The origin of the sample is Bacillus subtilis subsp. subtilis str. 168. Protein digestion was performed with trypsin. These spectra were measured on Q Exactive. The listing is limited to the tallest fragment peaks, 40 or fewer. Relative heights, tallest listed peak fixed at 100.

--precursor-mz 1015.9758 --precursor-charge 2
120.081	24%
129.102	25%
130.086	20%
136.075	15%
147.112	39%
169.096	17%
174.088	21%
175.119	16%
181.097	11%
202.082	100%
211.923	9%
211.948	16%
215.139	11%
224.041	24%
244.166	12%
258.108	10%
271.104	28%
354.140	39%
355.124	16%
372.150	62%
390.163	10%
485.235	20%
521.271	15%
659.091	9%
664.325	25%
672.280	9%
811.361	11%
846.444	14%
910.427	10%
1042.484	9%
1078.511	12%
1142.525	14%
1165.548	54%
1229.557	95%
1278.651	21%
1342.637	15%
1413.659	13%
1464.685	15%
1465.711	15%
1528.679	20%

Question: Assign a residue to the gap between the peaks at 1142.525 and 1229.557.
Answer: Measured gap 87.032 versus residue mass 87.032: a match to serine (S).

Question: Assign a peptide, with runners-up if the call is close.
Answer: NSSTIDALSTMVM[Oxidation]EGSMIK, 98%

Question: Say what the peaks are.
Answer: 147.11 (y1); 664.33 (y6); 811.36 (y7); 910.43 (y8); 1142.53 (y10); 1229.56 (y11); 1342.64 (y12); 1413.66 (y13); 1528.68 (y14); 202.08 (b2); 390.16 (b4); 129.10 (y1-H2O); 130.09 (y1-NH3); 1165.55 (y11-CH4SO); 271.10 (b3-H2O); 372.15 (b4-H2O); 485.24 (b5-H2O); 672.28 (b7-NH3); 174.09 (a2); 215.14 (internal-TI)

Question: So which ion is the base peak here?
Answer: m/z 202.082 corresponds to b2, i.e. the first 2 residues (NS), charge 1+.